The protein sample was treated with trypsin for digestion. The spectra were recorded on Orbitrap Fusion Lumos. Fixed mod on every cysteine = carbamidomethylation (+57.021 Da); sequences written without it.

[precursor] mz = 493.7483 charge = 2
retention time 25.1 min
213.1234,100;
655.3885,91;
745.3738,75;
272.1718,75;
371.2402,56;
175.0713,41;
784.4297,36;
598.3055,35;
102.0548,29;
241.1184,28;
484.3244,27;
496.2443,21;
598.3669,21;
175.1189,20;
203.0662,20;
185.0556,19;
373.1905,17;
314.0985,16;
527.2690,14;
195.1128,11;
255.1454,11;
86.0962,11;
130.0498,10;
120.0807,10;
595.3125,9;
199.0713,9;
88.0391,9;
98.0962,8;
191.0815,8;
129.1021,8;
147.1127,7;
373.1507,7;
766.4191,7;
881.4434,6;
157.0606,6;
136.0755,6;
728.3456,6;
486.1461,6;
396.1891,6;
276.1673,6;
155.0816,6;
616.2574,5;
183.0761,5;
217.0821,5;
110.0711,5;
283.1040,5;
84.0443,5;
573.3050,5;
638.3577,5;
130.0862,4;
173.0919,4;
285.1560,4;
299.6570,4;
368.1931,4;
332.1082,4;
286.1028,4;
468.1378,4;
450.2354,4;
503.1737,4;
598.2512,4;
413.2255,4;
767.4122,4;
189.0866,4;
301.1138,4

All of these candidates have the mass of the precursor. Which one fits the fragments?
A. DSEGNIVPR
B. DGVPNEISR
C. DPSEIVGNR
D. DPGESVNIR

Choice A, DSEGNIVPR. Matched b and y ions by option: 11 for A, 1 for B, 1 for C and 1 for D.

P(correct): 99%
Annotation: 655.3885 (y6), 272.1718 (y2), 371.2402 (y3), 175.0713 (a2), 784.4297 (y7), 102.0548 (imm(E)), 484.3244 (y4), 598.3669 (y5), 175.1189 (y1), 203.0662 (b2), 185.0556 (b2-18), 314.0985 (b3-18), 255.1454 (y2-17), 86.0962 (imm(L/I)), 199.0713 (internal-SE-18), 88.0391 (a1), 766.4191 (y7-18), 486.1461 (b5-17), 616.2574 (b6), 217.0821 (internal-SE), 283.1040 (internal-EGN-18), 84.0443 (imm(E-18)), 638.3577 (y6-17), 285.1560 (internal-GNI), 332.1082 (b3), 503.1737 (b5), 598.2512 (b6-18), 189.0866 (internal-SE-28), 301.1138 (internal-EGN)